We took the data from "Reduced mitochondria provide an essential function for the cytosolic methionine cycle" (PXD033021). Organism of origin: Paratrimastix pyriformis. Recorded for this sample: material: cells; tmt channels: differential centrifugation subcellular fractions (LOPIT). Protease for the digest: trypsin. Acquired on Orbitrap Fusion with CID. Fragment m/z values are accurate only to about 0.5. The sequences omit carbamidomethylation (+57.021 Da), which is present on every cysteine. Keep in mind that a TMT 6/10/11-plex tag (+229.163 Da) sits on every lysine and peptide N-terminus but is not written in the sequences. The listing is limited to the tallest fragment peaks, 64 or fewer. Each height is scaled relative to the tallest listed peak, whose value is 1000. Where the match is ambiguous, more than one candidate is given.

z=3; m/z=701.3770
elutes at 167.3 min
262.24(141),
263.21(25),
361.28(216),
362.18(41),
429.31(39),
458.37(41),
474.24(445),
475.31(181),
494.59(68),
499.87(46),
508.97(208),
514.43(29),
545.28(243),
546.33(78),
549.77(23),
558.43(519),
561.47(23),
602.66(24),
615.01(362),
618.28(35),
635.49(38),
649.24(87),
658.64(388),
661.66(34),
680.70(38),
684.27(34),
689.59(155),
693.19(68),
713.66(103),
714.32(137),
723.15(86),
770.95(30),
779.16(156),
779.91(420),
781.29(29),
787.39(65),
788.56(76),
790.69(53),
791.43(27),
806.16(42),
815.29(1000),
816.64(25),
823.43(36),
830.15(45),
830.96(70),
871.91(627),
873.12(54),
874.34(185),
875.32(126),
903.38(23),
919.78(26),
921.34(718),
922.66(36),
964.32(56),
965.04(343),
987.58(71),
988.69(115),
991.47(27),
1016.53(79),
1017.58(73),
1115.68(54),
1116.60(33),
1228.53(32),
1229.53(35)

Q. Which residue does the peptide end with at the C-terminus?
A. The residue is arginine (R).

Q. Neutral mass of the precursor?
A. It is 2101.109 Da, since (m/z − 1.00728) × 3 gives that value.

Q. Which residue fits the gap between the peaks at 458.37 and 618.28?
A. The peaks are 159.91 apart, matching cysteine (C) with carbamidomethylation with residue mass 160.03.

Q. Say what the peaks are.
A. 262.24 is y2, 361.28 is y3, 474.24 is y4, 545.28 is y5, 787.39 is y7, 874.34 is y8, 987.58 is y9, 494.59 is y9++, 458.37 is b2, 618.28 is b3, 1016.53 is b6, 508.97 is b6++, 1115.68 is b7, 558.43 is b7++, 1228.53 is b8, 615.01 is b8++, 723.15 is b10++, 815.29 is b12++, 871.91 is b13++, 921.34 is b14++, 649.24 is b9-H2O++, 658.64 is b9++ or y6, 714.32 is b10-H2O++ or b10-NH3++, 362.18 is y3 isotope, 475.31 is y4 isotope, 546.33 is y5 isotope, 875.32 is y8 isotope, 1116.60 is b7 isotope

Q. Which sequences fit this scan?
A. LDCPDWVLSEIAIVSR
Match confidence: 99%
Next best: none close

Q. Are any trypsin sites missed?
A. Count: 0.

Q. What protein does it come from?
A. COMM domain-containing protein (PAPYR_2134, A0ABQ8URS3), residues 9 to 24.

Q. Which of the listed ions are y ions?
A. y2, y3, y4, y5, y7, y8 and y9.

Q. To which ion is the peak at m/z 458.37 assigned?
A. Peak at m/z 458.37, assigned b2: the first 2 residues (LD), charge 1+.